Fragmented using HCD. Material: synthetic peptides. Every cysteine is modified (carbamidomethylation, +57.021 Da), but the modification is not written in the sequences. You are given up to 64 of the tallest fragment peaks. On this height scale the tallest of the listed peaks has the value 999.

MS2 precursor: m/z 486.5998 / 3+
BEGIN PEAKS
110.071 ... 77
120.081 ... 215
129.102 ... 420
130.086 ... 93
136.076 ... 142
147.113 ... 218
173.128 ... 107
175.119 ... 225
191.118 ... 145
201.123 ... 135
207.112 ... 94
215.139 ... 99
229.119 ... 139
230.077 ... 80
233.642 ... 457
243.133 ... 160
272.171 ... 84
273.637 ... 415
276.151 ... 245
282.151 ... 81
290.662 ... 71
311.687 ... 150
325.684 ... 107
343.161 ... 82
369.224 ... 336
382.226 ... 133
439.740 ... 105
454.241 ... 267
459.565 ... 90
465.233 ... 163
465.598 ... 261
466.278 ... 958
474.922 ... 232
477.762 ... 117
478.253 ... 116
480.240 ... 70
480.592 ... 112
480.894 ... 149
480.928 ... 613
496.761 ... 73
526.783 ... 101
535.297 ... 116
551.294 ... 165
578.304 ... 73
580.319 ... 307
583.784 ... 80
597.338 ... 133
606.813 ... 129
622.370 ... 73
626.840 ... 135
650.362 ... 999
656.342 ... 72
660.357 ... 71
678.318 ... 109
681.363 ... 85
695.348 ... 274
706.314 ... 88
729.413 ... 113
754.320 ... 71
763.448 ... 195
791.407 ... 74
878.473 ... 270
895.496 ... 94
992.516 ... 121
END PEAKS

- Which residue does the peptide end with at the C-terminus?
  Arginine, written R.

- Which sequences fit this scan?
  1. ARPEPVLDNPPPR, probability 99%

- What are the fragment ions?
  650.362: b6+ | 466.278: y4+ | 480.928: precursor-NH3+++ | 233.642: y4++ | 369.224: y3+ | 580.319: y5+ | 695.348: y6+ | 878.473: b8+ | 454.241: b4+ | 276.151: b5++ | 175.119: y1+ | 763.448: b7+ | 551.294: b5+ | 229.119: internal LD | 201.123: internal LD-CO | 382.226: b7++ | 992.516: b9+ | 480.592: precursor-H2O+++ | 678.318: y6-NH3+ | 325.684: b6++ | 439.740: b8++ | 272.171: y2+ | 343.161: internal LDN | 282.151: y5-NH3++ | 230.077: internal DN | 791.407: y7-NH3+ | 496.761: b9++ | 622.370: a6+ | 290.662: y5++